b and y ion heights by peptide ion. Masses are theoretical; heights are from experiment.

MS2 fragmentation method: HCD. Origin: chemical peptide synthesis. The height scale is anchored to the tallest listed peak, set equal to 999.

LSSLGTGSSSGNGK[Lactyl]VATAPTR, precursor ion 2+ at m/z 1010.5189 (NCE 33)
175.119=335 (y1)
201.123=182 (b2)
276.167=35 (y2)
288.155=167 (b3)
373.219=995 (y3)
444.257=639 (y4)
458.261=42 (b5)
545.304=462 (y5)
559.309=44 (b6)
616.330=999 (b7)
616.341=999 (y6)
715.410=547 (y7)
915.526=167 (y8)
972.547=469 (y9)
1086.590=230 (y10)
1143.612=624 (y11)
1230.644=648 (y12)
1317.676=713 (y13)
1404.697=457 (b15)
1404.708=457 (y14)
1461.729=857 (y15)
1562.777=287 (y16)
1576.781=38 (b17)
1619.798=683 (y17)

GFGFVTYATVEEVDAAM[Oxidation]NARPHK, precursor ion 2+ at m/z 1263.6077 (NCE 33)
147.113=81 (y1)
205.097=503 (b2)
262.119=999 (b3)
284.172=77 (y2)
381.224=369 (y3)
409.187=497 (b4)
508.255=200 (b5)
537.326=214 (y4)
608.363=225 (y5)
609.303=250 (b6)
722.406=268 (y6)
772.366=106 (b7)
842.410=111 (y15^2)
843.404=147 (b8)
869.441=133 (y7)
940.478=164 (y8)
944.451=100 (b9)
1011.515=591 (y9)
1126.542=447 (y10)
1225.611=260 (y11)
1354.653=319 (y12)
1483.696=736 (y13)
1582.764=206 (y14)
1683.812=477 (y15)
1754.849=360 (y16)
1917.912=108 (y17)

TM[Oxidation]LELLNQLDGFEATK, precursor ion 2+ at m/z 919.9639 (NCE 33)
147.113=123 (y1)
248.160=156 (y2)
249.090=999 (b2)
319.198=217 (y3)
362.174=467 (b3)
448.240=229 (y4)
491.217=491 (b4)
595.309=85 (y5)
604.301=163 (b5)
652.330=554 (y6)
717.385=35 (b6)
767.357=331 (y7)
880.441=295 (y8)
1008.500=130 (y9)
1122.543=669 (y10)
1235.627=458 (y11)
1348.711=327 (y12)
1477.753=176 (y13)
1590.837=198 (y14)

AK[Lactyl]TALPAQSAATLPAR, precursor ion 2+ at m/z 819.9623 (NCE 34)
175.119=203 (y1)
272.160=124 (b2)
343.209=67 (y3)
373.208=135 (b3)
427.243=14 (b8^2)
444.245=51 (b4)
456.293=19 (y4)
541.796=19 (b11^2)
541.801=19 (y11^2)
557.329=41 (b5)
557.341=41 (y5)
598.343=18 (y12^2)
628.378=15 (y6)
699.415=26 (y7)
786.447=56 (y8)
914.505=21 (y9)
985.543=46 (y10)
1082.584=999 (b11)
1082.595=999 (y11)
1195.679=112 (y12)
1266.716=66 (y13)
1367.764=135 (y14)

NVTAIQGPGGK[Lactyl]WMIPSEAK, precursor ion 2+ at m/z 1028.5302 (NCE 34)
147.113=57 (y1)
214.119=328 (b2)
218.150=114 (y2)
315.166=112 (b3)
347.193=39 (y3)
386.203=180 (b4)
434.225=76 (y4)
499.287=48 (b5)
531.277=999 (y5)
644.361=138 (y6)
684.367=20 (b7)
686.850=20 (y12^2)
763.395=11 (b14^2)
775.402=70 (y7)
871.451=35 (y16^2)
961.481=92 (y8)
1095.579=12 (b11)
1161.597=23 (y9)
1218.619=21 (y10)
1275.640=23 (y11)
1372.693=95 (y12)
1412.699=17 (b13)
1429.714=128 (y13)
1557.773=18 (y14)

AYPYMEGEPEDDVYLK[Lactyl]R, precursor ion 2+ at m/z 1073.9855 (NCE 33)
175.119=172 (y1)
235.108=76 (b2)
332.160=58 (b3)
375.235=55 (y2)
488.319=52 (y3)
651.382=60 (y4)
750.451=209 (y5)
865.478=141 (y6)
980.505=107 (y7)
1206.600=999 (y9)
1335.643=127 (y10)
1392.664=412 (y11)
1521.707=169 (y12)
1652.747=111 (y13)

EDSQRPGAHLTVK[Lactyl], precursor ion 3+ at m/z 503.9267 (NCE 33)
110.071=759 (y1^2)
245.077=190 (b2)
335.200=510 (y5^2)
370.719=61 (y6^2)
447.756=274 (y8^2)
489.723=105 (b9^2)
525.806=298 (y9^2)
532.334=700 (y4)
546.265=61 (b10^2)
589.836=174 (y10^2)
596.789=24 (b11^2)
616.269=75 (b5)
633.352=999 (y11^2)
669.393=252 (y5)
690.865=633 (y12^2)
713.321=28 (b6)
740.430=41 (y6)
770.343=33 (b7)
797.452=92 (y7)
841.380=168 (b8)
894.504=203 (y8)
978.439=27 (b9)

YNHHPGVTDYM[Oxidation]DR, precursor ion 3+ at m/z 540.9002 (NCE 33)
175.119=708 (y1)
278.114=153 (b2)
290.146=132 (y2)
300.626=109 (y4^2)
353.656=739 (b6^2)
403.191=250 (b7^2)
415.172=691 (b3)
437.181=249 (y3)
511.228=166 (b9^2)
535.235=386 (y9^2)
552.231=770 (b4)
600.245=812 (y4)
603.764=90 (y10^2)
706.306=175 (b6)
715.272=615 (y5)
729.315=66 (y12^2)
805.374=64 (b7)
816.319=999 (y6)
915.388=247 (y7)
972.409=300 (y8)
1069.462=681 (y9)

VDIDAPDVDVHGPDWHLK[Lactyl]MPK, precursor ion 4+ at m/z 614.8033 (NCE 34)
147.113=243 (y1)
215.103=838 (b2)
244.166=999 (y2)
328.187=46 (b3)
375.206=366 (y3)
413.236=207 (y6^2)
443.214=73 (b4)
473.240=57 (y11^3)
506.276=373 (y7^2)
514.251=61 (b5)
575.322=334 (y4)
577.628=64 (y14^3)
612.316=114 (y9^2)
640.826=381 (y10^2)
648.321=857 (y16^3)
672.000=82 (y17^3)
688.406=399 (y5)
709.356=640 (y11^2)
758.890=301 (y12^2)
816.404=370 (y13^2)
825.465=236 (y6)
865.938=385 (y14^2)
923.451=401 (y15^2)
971.978=657 (y16^2)
1007.496=115 (y17^2)
1011.544=191 (y7)
1039.494=39 (b10)
1065.010=243 (y18^2)
1126.571=37 (y8)
1176.553=45 (b11)
1223.624=274 (y9)
1280.646=586 (y10)
1417.704=272 (y11)
1516.773=42 (y12)
1631.800=33 (y13)

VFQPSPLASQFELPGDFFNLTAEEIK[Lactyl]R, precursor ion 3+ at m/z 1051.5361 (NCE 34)
175.119=999 (y1)
247.144=155 (b2)
375.203=164 (b3)
375.235=113 (y2)
488.319=140 (y3)
617.362=167 (y4)
746.404=277 (y5)
817.441=344 (y6)
918.489=621 (y7)
1031.573=254 (y8)
1145.616=463 (y9)
1292.684=248 (y10)
1439.753=267 (y11)
1611.801=145 (y13)
1708.854=576 (y14)
1821.938=87 (y15)

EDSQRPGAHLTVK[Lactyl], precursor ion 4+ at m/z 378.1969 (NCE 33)
110.071=999 (y1^2)
245.077=29 (b2)
335.200=140 (y5^2)
350.873=24 (y9^3)
364.512=49 (b10^3)
370.719=21 (y6^2)
393.560=55 (y10^3)
399.229=29 (y7^2)
422.570=115 (y11^3)
447.756=109 (y8^2)
525.806=26 (y9^2)
532.334=218 (y4)
589.836=29 (y10^2)
669.393=63 (y5)
797.452=126 (y7)

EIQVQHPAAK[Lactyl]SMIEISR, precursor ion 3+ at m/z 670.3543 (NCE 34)
175.119=159 (y1)
243.134=126 (b2)
262.151=93 (y2)
309.184=21 (y5^2)
371.193=79 (b3)
375.235=205 (y3)
470.261=11 (b4)
504.278=444 (y4)
617.362=465 (y5)
631.330=9 (b11^2)
637.842=186 (y11^2)
706.372=119 (y12^2)
735.378=22 (b6)
748.402=281 (y6)
753.393=10 (b13^2)
770.401=14 (y13^2)
819.935=106 (y14^2)
835.434=686 (y7)
874.456=29 (b15^2)
883.965=101 (y15^2)
940.507=14 (y16^2)
974.505=122 (b9)
1035.550=132 (y8)
1106.587=172 (y9)
1174.621=13 (b10)
1177.625=135 (y10)
1274.677=999 (y11)
1411.736=91 (y12)
1539.795=19 (y13)

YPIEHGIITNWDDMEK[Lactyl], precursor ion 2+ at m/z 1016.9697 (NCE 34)
110.071=89 (H immonium)
261.123=528 (b2)
348.177=891 (y2)
374.207=158 (b3)
479.217=733 (y3)
503.250=349 (b4)
569.798=59 (b10^2)
594.244=751 (y4)
709.271=424 (y5)
720.351=112 (b12^2)
765.848=634 (y12^2)
777.865=420 (b13^2)
830.370=162 (y13^2)
886.912=68 (y14^2)
895.350=324 (y6)
923.499=999 (b8)
935.438=543 (y15^2)
1009.393=255 (y7)
1024.546=336 (b9)
1110.441=457 (y8)
1138.589=614 (b10)
1324.668=156 (b11)
1439.695=336 (b12)
1530.689=399 (y12)
1554.722=627 (b13)
1659.732=77 (y13)
1685.763=276 (b14)
1772.816=81 (y14)

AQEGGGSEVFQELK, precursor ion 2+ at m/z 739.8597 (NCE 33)
147.113=354 (y1)
200.103=86 (b2)
260.197=230 (y2)
389.239=188 (y3)
517.298=278 (y4)
664.366=999 (y5)
763.435=258 (y6)
892.477=179 (y7)
979.509=314 (y8)
1036.531=281 (y9)
1093.552=359 (y10)
1150.574=845 (y11)
1279.616=403 (y12)